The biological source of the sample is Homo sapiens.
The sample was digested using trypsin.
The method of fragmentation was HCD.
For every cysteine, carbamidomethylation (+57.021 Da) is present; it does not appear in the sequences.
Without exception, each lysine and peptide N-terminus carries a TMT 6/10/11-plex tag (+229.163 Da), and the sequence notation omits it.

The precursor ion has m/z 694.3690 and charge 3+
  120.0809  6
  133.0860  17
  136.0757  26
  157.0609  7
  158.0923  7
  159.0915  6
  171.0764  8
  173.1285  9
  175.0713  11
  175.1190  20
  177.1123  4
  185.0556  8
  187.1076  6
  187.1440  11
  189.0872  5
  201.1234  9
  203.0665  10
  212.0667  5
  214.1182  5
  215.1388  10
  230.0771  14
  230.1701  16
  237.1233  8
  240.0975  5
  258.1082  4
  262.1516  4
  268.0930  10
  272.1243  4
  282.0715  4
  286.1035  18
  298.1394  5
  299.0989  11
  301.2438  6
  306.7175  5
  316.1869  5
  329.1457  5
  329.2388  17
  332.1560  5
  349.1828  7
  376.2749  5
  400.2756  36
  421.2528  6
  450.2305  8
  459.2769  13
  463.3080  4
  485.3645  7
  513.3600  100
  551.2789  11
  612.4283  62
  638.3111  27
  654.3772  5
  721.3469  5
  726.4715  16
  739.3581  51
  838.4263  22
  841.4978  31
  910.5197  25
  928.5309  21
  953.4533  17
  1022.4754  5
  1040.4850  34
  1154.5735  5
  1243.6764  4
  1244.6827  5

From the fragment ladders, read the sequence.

The neutral mass calculated from the precursor m/z 694.3690 and charge 3+ is 2080.085 Da.

y series, reading in from the C-terminus, initial value water plus a proton (19.018):
y1 175.1190: +156.1012 = R
y2 262.1516: +87.0326 = S
y3 349.1828: +87.0312 = S
y4 450.2305: +101.0477 = T
y5 551.2789: +101.0484 = T
y6 638.3111: +87.0322 = S
y7 739.3581: +101.0470 = T
y8 838.4263: +99.0682 = V
y9 953.4533: +115.0270 = D
y10 1040.4850: +87.0317 = S
From the end of the y ladder to the whole peptide (MH+): 1040.61 = residues not identified by this step

b ladder from the N-terminus, baseline proton = 1.007:
b1 329.2388: +328.2315 = V with the terminal +229.16
b2 400.2756: +71.0368 = A
b3 513.3600: +113.0844 = L/I
b4 612.4283: +99.0683 = V
b5 726.4715: +114.0432 = N
b6 841.4978: +115.0263 = D
b7 928.5309: +87.0331 = S
b 1243.6764: +315.1455 = residues not identified by this step

Joining the ladders at b 928.5309 and y 1040.4850: 113.08 = L/I

The matching sequence is VALVNDSLSDVTSTTSSR, which has a calculated mass of 2080.085 Da. The steps do not tell L from I, so the letters chosen there are not shown by the ladders.

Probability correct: 99%
Fragment assignments:
b3	513.3600
b4	612.4283
y7	739.3581
b2	400.2756
y10	1040.4850
b6	841.4978
y6	638.3111
b7-H2O	910.5197
y8	838.4263
b7	928.5309
y1	175.1190
y9	953.4533
b1	329.2388
whole tag	230.1701
b5	726.4715
internal ND	230.0771
y5	551.2789
internal SS	175.0713
internal DS	203.0665
internal SL-CO	173.1285
internal SL	201.1234
y4	450.2305
internal DS-H2O	185.0556
internal TS-H2O	171.0764
a3	485.3645
y1-NH3	158.0923
internal SS-H2O	157.0609
y3	349.1828
a1	301.2438
y7-H2O	721.3469
y3-NH3	332.1560
b10 iso1	1244.6827
internal TS	189.0872
internal VND	329.1457
y10-H2O	1022.4754
internal VN	214.1182
y2	262.1516
b10	1243.6764